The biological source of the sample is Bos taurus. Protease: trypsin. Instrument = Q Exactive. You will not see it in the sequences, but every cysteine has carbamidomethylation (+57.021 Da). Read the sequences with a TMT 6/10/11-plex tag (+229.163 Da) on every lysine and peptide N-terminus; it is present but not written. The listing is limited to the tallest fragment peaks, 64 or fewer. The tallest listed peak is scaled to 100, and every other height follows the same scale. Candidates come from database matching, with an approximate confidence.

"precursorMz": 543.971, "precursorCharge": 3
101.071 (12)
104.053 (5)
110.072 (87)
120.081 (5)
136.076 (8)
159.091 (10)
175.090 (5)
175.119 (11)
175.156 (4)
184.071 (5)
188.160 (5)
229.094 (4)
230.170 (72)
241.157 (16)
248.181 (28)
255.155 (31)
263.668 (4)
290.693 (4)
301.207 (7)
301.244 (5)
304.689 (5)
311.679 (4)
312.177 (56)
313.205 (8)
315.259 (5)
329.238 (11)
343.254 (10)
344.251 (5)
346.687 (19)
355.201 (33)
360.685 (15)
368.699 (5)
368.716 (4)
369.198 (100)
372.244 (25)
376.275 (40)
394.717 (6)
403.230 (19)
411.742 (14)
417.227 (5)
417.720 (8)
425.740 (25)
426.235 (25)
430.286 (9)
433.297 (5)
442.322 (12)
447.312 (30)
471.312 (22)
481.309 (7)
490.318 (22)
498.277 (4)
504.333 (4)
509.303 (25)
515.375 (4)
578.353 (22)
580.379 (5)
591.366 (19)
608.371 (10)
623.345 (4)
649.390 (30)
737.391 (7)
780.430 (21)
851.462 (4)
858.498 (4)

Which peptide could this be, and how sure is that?
1) AAHNNLMAMAK | 0.99

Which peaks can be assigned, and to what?
- y1, 376.275
- y2, 447.312
- y3, 578.353
- y4, 649.390
- y5, 780.430
- b1, 301.207
- b2, 372.244
- b3, 509.303
- b3^2, 255.155
- b4, 623.345
- b4^2, 312.177
- b5, 737.391
- b5^2, 369.198
- b6^2, 425.740
- y2-NH3, 430.286
- b5-NH3^2, 360.685
- b6-NH3^2, 417.227
- a2, 344.251
- a3, 481.309
- internal NN, 229.094
- immonium M, 104.053
- immonium H, 110.072
- whole tag, 230.170

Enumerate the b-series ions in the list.
b1, b2, b3, b4, b5 and b6.

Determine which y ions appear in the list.
y1, y2, y3, y4 and y5.

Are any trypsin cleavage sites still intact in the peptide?
Count: 0.